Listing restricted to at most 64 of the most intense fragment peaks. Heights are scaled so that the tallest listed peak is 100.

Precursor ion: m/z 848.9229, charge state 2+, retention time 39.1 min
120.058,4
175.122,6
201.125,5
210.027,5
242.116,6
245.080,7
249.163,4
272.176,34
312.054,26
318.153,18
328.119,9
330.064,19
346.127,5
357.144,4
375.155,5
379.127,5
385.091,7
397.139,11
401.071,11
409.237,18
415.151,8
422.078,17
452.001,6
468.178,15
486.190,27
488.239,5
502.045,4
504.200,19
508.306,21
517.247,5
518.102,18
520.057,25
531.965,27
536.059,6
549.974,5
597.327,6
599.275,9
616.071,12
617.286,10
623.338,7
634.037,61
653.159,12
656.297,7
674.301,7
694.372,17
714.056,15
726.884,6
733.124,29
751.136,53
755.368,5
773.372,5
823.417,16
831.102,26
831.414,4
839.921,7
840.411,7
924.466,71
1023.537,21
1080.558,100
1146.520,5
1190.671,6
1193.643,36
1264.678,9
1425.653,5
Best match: EDTSALGVTEADVHPR
Probability correct: 0.99
Calculated mass: 1695.8064 Da; Backbone bonds with an ion: 14 of 15; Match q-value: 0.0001; Source protein: Cysteine--tRNA ligase (cysS, A0A1D2LV38); Measured neutral mass: 1695.831 Da
What each peak is: 175.122: y1; 201.125: int VT; 245.080: b2; 272.176: y2; 328.119: b3-H2O; 346.127: b3; 375.155: int DTSA; 409.237: y3; 415.151: b4-H2O; 486.190: b5-H2O; 504.200: b5; 508.306: y4; 597.327: y11²⁺; 599.275: b6-H2O; 617.286: b6; 623.338: y5; 656.297: b7-H2O; 674.301: b7; 694.372: y6; 726.884: y14²⁺; 755.368: b8-H2O; 773.372: b8; 823.417: y7; 839.921: prec-H2O²⁺; 840.411: prec-NH3²⁺; 924.466: y8; 1023.537: y9; 1080.558: y10; 1193.643: y11; 1264.678: y12; 1425.653: b14

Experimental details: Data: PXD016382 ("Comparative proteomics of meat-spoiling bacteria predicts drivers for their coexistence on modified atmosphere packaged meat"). The sample: material: bacterial cells; medium: meat simulation medium; time: exponential growth phase. The proteins underwent trypsin digestion. Instrument: Q Exactive HF-X; fragmentation: HCD.